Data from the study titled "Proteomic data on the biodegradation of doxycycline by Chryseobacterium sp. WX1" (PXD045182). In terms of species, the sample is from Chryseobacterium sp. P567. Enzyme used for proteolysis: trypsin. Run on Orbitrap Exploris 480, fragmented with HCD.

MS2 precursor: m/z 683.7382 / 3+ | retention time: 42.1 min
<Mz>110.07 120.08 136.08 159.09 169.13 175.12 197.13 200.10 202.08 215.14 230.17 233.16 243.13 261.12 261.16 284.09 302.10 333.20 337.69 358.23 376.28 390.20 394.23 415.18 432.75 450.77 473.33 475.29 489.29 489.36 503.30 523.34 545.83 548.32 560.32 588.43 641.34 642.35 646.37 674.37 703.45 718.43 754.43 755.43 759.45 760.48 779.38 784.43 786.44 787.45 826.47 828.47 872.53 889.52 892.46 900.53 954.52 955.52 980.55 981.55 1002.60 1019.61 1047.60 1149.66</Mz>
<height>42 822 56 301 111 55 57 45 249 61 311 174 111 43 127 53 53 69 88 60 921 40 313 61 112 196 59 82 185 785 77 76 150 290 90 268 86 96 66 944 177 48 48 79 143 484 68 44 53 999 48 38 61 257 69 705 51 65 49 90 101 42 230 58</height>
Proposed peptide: (tmt)-TTAGNLLFLEGDVIK(tmt), 0.99
Mods: a TMT 6/10/11-plex tag on the N-terminus and a TMT 6/10/11-plex tag on K15; Chemical formula: C88[13C]8H159N19[15N]2O27; Monoisotopic mass: 2048.1923 Da; Mass error: +0.2 ppm; Bond coverage: 12 of 14; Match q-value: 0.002; Order taken from the database: T1-A3
Fragment annotation: Imm-F (120.08); LE-CO internal (215.14); tag ion (230.17); LF-CO internal (233.16); LE internal (243.13); LF internal (261.16); EGD-H2O internal (284.09); EGD internal (302.10); y1 (376.28); FLE internal (390.20); LEGD internal (415.18); y2 (489.36); b3 (503.30); b4 (560.32); y3 (588.43); a5 (646.37); b5 (674.37); y4 (703.45); a6 (759.45); y5 (760.48); b6 (787.45); y6 (889.52); b7 (900.53); y7 (1002.60); a8 (1019.61); b8 (1047.60); y8 (1149.66)